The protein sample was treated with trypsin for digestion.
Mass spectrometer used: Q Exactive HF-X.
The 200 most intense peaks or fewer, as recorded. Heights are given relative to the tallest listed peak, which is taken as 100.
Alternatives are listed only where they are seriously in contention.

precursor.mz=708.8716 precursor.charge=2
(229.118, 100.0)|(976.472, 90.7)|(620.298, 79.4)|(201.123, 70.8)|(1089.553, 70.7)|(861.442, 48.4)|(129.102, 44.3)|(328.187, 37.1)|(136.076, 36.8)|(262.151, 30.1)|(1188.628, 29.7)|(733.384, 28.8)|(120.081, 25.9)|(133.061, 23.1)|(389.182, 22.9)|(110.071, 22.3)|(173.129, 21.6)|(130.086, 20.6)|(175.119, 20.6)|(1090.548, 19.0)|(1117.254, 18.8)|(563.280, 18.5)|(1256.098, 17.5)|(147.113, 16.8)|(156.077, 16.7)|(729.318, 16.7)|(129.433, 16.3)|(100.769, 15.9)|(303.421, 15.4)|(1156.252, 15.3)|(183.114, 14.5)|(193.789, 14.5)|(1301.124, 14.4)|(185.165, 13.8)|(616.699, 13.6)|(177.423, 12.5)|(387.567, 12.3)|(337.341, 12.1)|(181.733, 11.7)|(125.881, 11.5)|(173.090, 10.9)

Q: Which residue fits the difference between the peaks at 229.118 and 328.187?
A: That is a gap of 99.069, so it matches valine (V) (residue mass 99.068).

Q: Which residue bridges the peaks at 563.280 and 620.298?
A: The match is glycine (G): gap 57.018, residue mass 57.021.

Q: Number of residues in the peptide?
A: Residue count: 13.

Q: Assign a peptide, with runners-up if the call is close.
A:
1) EVVLDQLGTAESR [very strong]

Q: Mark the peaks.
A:
- 175.12: y1+
- 201.12: a2+
- 229.12: b2+
- 262.15: y2+
- 328.19: b3+
- 563.28: y5+
- 620.30: y6+
- 733.38: y7+
- 861.44: y8+
- 976.47: y9+
- 1089.55: y10+
- 1090.55: y10+ M+1
- 1188.63: y11+

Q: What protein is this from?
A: ESX-1 secretion system protein EccCb1 (eccCb1, P9WNB1, Mycobacterium tuberculosis), residues 12 to 24.